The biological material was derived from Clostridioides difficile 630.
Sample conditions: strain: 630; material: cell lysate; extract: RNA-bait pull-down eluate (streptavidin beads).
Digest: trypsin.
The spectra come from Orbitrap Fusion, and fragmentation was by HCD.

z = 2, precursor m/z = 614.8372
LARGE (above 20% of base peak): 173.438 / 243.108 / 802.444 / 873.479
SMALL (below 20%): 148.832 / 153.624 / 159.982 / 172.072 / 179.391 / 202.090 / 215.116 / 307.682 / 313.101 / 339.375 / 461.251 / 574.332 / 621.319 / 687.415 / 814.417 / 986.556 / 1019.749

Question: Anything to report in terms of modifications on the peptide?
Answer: No, there is none to report.

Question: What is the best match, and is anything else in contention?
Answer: NGALADIISAGAR, probability 0.99

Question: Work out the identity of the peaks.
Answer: 172.072 b(2), 215.116 a(3), 243.108 b(3), 461.251 y(5), 574.332 y(6), 687.415 y(7), 802.444 y(8), 873.479 y(9), 986.556 y(10)

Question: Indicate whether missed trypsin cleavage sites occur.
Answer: None.

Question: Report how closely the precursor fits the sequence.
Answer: The error is +2.2 ppm, given a calculated m/z of 614.8359.